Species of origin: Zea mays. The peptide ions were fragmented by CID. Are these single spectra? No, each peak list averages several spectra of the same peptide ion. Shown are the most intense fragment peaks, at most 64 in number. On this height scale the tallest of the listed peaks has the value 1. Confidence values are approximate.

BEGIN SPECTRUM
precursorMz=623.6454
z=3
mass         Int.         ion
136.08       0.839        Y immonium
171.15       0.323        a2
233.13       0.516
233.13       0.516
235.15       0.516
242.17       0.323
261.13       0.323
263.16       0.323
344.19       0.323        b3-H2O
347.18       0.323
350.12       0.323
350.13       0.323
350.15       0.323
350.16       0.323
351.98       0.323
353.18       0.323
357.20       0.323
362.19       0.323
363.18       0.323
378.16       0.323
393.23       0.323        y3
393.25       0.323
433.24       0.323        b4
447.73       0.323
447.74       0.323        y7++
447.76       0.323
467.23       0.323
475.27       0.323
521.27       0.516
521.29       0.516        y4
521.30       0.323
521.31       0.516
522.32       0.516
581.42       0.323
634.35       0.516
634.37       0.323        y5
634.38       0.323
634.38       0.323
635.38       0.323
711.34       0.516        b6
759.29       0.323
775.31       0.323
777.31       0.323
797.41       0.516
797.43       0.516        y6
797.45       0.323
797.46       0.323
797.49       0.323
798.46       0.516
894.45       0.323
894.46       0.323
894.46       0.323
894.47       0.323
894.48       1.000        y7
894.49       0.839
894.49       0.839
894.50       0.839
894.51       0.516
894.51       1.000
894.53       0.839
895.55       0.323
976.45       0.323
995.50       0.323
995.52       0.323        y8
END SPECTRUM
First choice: VVYADYYTPYIQFAR
Probability: 0.99
Other contenders: n/a
Modifications: none; Calculated monoisotopic mass: 1867.9145 Da; Bonds covered: 8 of 14; Order not fixed by the main ion series: V1-A4, D5-Y6, F13-R15